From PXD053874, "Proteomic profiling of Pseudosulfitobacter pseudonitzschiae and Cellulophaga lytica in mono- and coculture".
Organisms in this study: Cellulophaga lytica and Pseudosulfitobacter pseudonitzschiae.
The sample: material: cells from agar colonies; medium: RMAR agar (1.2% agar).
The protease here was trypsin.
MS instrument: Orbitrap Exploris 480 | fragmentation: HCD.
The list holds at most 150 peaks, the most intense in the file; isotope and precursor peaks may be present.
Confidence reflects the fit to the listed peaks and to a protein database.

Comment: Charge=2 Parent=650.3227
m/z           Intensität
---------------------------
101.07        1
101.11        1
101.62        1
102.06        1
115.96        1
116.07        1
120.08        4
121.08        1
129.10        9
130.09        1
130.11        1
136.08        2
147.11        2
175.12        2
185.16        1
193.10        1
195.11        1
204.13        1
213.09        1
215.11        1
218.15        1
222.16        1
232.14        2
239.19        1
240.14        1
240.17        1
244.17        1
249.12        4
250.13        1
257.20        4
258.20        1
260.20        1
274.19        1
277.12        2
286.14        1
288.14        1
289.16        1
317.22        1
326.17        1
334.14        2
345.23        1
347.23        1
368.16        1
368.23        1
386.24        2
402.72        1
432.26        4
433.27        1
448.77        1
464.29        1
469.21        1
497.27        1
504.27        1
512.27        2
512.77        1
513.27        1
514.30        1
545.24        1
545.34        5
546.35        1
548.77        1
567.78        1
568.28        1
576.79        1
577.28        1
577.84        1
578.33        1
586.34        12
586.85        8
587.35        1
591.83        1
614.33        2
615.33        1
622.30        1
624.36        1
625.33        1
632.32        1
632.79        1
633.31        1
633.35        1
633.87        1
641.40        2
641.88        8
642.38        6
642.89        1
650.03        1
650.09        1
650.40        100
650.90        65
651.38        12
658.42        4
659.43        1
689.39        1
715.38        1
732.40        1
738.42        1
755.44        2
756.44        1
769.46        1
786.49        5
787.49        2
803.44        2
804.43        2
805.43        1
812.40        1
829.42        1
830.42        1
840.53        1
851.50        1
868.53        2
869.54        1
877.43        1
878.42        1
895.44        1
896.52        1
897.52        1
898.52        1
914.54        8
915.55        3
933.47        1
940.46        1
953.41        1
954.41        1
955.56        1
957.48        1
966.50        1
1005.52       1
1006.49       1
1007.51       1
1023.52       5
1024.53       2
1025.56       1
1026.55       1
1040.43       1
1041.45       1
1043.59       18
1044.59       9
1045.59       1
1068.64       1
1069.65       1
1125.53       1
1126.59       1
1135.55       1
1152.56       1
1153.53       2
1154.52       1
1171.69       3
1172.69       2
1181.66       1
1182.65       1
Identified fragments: 147.11: y1 +K | 260.20: y2 +L | 347.23: y3 +S | 732.40: y6 +NRD | 803.44: y7 +A | 966.50: y8 +Y | 1023.52: y9 +G | 512.27: y9²⁺ | 1152.56: y10 +E | 576.79: y10²⁺ | 277.12: b2 +FE | 334.14: b3 +G | 953.41: b8 | 1153.53: b10 +SL | 129.10: y1-H2O | 130.09: y1-NH3 | 715.38: y6-NH3 | 1005.52: y9-H2O | 1006.49: y9-NH3 | 1135.55: y10-NH3 | 567.78: y10-H2O²⁺ | 568.28: y10-NH3²⁺ | 249.12: a2 | 1125.53: a10 | 101.11: Imm-K | 102.06: Imm-E | 120.08: Imm-F | 136.08: Imm-Y | 121.08: Imm-F iso1 | 130.11: y1-H2O iso1 | 250.13: a2 iso1 | 512.77: y9²⁺ iso1 | 513.27: y9²⁺ iso2 | 954.41: b8 iso1 | 1024.53: y9 iso1
Ranked matches:
1. FEGYANRDSLK	almost certain
PTMs: none | Chemical formula: C57H86N16O19 | Calculated mass: 1298.6255 Da | Precursor mass error: +4.1 ppm | Backbone bonds with an ion: 8 of 10 | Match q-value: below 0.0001 | Protein match: Saccharopine dehydrogenase (NADP(+), L-lysine-forming) (Celly_0913, F0RDJ7) | Order not shown by the fragments: N6-D8
Probable co-eluting peptide: KKEQQILSIGR, 2+, precursor 650.39. Ions: 175.12: y1 | 232.14: y2 | 257.20: b2 | 345.23: y3 | 386.24: b3 | 432.26: y4 | 514.30: b4 | 545.34: y5 | 658.42: y6 | 755.44: b6 | 786.49: y7 | 868.53: b7 | 914.54: y8 | 955.56: b8 | 1043.59: y9 | 1068.64: b9 | 1171.69: y10